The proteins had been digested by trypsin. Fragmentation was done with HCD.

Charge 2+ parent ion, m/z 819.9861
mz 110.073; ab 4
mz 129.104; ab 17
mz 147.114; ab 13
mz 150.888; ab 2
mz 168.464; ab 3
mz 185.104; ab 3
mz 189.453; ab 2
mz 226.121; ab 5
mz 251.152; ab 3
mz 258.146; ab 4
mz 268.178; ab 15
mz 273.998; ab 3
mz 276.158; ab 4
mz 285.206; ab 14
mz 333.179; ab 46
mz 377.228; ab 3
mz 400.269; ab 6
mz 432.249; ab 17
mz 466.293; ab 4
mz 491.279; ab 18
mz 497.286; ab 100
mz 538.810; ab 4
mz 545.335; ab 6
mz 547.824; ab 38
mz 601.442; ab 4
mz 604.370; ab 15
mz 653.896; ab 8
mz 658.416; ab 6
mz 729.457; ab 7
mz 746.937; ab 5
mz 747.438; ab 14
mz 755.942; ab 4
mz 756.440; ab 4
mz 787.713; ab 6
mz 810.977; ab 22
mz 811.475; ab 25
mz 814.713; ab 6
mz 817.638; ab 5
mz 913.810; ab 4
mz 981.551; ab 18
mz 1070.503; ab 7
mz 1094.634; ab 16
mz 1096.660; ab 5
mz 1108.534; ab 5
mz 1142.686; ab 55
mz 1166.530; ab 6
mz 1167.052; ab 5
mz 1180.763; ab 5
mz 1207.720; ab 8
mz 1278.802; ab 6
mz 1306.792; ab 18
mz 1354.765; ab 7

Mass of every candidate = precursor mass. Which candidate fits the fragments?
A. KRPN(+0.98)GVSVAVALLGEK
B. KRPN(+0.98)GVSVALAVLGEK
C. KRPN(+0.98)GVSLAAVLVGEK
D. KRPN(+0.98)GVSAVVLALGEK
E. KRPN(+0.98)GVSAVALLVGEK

KRPN(+0.98)GVSAVALLVGEK, choice E. Ion types: b and y; matched: 12 for A, 15 for B, 17 for C, 12 for D and 21 for E.

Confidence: very high, 99%
Ions assigned: 129.104 -> y1-H2O, 147.114 -> y1, 258.146 -> y2-H2O, 268.178 -> b2-NH3, 276.158 -> y2, 285.206 -> b2, 333.179 -> y3, 432.249 -> y4, 491.279 -> b10++, 497.286 -> b4, 545.335 -> y5, 547.824 -> b11++, 604.370 -> b12++, 653.896 -> b13++, 658.416 -> y6, 729.457 -> y7, 746.937 -> b15++, 755.942 -> y15++, 756.440 -> y15++ iso1, 810.977 -> p-H2O++, 811.475 -> p-NH3++, 981.551 -> b10, 1094.634 -> b11, 1142.686 -> y12, 1207.720 -> b12, 1278.802 -> a13, 1306.792 -> b13, 1354.765 -> y14